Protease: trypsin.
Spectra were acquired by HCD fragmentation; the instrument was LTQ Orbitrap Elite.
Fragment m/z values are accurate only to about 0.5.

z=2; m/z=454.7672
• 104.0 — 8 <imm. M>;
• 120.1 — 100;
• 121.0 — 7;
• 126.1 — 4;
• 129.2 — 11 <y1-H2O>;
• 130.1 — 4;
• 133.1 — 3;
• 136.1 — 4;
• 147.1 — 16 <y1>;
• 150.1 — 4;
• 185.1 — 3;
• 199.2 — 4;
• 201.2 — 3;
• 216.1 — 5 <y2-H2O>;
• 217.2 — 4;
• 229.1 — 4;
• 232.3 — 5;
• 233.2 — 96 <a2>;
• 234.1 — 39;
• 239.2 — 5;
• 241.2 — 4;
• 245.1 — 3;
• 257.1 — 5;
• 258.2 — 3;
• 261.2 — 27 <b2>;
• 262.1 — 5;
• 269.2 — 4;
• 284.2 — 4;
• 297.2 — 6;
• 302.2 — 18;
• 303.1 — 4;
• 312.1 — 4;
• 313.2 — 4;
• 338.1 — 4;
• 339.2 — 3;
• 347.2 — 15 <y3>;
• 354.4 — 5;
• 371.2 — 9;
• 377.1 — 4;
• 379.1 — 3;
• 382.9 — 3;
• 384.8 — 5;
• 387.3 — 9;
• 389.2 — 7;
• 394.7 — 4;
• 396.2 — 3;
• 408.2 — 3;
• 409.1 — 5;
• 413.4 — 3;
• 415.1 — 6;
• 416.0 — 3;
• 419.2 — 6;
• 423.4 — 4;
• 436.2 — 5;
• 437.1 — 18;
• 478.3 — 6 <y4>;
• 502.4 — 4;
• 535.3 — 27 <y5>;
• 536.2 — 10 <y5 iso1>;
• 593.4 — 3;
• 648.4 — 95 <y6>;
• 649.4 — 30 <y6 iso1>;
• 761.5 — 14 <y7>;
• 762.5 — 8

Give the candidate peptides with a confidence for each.
- FLLGMISK (secure, 99%)

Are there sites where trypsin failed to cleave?
The peptide contains none.

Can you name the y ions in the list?
y1, y3, y4, y5, y6 and y7.

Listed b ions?
b2.